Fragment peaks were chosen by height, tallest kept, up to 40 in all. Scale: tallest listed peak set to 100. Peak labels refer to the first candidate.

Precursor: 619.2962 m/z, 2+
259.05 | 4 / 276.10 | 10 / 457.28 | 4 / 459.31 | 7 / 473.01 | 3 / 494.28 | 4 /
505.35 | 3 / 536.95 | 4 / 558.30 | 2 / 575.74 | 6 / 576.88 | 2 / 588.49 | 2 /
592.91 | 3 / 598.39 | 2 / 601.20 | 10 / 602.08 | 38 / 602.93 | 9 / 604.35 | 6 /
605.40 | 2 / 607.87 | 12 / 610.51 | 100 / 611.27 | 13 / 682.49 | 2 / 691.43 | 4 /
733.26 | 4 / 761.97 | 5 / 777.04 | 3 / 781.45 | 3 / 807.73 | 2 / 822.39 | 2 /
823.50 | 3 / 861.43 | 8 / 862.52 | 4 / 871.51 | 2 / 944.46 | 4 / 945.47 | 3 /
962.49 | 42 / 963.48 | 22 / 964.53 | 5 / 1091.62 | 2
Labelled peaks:
y3 +YFK 457.28
y4 +F 604.35
y6 +QE 861.43
y7 +T 962.49
b2 +FQ 276.10
b4 +TQ 505.35
b6 +EF 781.45
b8 +YF 1091.62
b2-NH3 259.05
parent-H2O++ 610.51
y4 isotope 605.40
y6 isotope 862.52
y7 isotope 963.48
Match: FQTQEFYFK (99%)
Chemical formula: C61H80N12O16; Bonds covered: 6 of 8; Neutral mass: 1236.578 Da; Residues the ladder does not order: F1-Q2, Y7-F8

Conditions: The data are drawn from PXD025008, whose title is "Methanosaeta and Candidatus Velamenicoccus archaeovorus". The sample: run type: fraction series; organism: Methanosaeta and Candidatus Velamenicoccus archaeovorus (enrichment culture); material: cells; medium: methanogenic medium with limonene as carbon source; fraction: gel slice 01. enzyme=trypsin. Acquisition details: instrument LTQ Orbitrap Velos, fragmentation CID. Fragment m/z values are accurate only to about 0.5.